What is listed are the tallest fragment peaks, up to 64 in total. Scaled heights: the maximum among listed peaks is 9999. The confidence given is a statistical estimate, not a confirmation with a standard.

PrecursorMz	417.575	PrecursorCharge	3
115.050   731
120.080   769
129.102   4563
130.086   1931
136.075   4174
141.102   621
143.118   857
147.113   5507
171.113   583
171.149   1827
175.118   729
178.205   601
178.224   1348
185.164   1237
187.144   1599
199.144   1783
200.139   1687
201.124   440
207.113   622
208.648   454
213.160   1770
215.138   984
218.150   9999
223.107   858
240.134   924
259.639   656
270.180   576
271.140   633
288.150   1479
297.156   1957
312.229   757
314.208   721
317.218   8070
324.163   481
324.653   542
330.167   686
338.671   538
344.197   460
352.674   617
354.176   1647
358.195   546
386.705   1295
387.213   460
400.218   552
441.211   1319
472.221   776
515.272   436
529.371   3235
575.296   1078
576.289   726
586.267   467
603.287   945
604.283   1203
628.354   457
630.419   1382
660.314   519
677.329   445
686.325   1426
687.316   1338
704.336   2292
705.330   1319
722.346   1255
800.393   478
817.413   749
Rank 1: QK(+114.04)SYTLVVAK
Posterior probability: 0.99
Also possible: none close
PTMs: a diglycine remnant of ubiquitin on K2 | Calculated monoisotopic mass: 1249.7030 Da | Explained intensity: 69% | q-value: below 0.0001 | Source protein: Band 4.1-like protein 2 (EPB41L2, O43491) | Organism: Homo sapiens | Observed mass: 1249.703 Da | Residues the ladder does not order: Q1-Y4
Matched peaks: y1-H2O at 129.102, y1-NH3 at 130.086, imm Y at 136.075, internal-VA-CO at 143.118, y1 at 147.113, internal-VA at 171.113, internal-VV-CO at 171.149, internal-LV-CO at 185.164, internal-TL-CO at 187.144, internal-VV at 199.144, y2-H2O at 200.139, y2-NH3 at 201.124, y4²⁺ at 208.648, internal-LV at 213.160, internal-TL at 215.138, y2 at 218.150, internal-VVA at 270.180, internal-LVV at 312.229, internal-TLV at 314.208, y3 at 317.218, b5-H2O²⁺ at 352.674, b2-NH3 at 354.176, b3-NH3 at 441.211, y5 at 529.371, b4-H2O at 603.287, y6 at 630.419, b5-H2O at 704.336, b5 at 722.346, b6-H2O at 817.413

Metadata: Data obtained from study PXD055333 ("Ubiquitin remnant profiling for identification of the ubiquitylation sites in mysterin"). Organism: Homo sapiens. The digest was prepared with trypsin. Instrument used: Orbitrap Fusion Lumos. Fragmentation used: HCD.